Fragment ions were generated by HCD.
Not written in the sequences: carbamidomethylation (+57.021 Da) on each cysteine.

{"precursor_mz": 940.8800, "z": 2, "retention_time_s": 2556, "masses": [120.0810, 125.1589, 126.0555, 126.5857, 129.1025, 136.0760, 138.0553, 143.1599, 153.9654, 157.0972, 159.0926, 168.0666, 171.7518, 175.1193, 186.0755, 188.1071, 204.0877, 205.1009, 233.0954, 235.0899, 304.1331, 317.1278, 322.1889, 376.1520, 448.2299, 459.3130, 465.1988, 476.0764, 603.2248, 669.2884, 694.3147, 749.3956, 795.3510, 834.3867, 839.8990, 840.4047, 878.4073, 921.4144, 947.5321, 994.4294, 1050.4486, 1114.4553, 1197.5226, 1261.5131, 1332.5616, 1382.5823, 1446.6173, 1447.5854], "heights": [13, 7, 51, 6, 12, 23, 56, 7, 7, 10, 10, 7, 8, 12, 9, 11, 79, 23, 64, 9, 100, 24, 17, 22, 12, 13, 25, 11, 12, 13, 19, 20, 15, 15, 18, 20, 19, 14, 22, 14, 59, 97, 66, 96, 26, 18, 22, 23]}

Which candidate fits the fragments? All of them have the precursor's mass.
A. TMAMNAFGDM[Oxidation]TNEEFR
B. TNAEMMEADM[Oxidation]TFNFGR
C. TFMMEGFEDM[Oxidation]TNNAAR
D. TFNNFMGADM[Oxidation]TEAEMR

Choose A, TMAMNAFGDM[Oxidation]TNEEFR. b and y ion matches: 10 for A, 1 for B, 1 for C and 1 for D.

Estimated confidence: 0.99
Peak labels: y1 at 175.1193, y2 at 322.1889, y5 at 694.3147, y6 at 795.3510, y9 at 1114.4553, y10 at 1261.5131, y11 at 1332.5616, y12 at 1446.6173, b2 at 233.0954, b3 at 304.1331, y7-CH4SO at 878.4073, y9-CH4SO at 1050.4486, y10-CH4SO at 1197.5226, b6-NH3 at 603.2248, a2 at 205.1009, internal AMN at 317.1278, imm F at 120.0810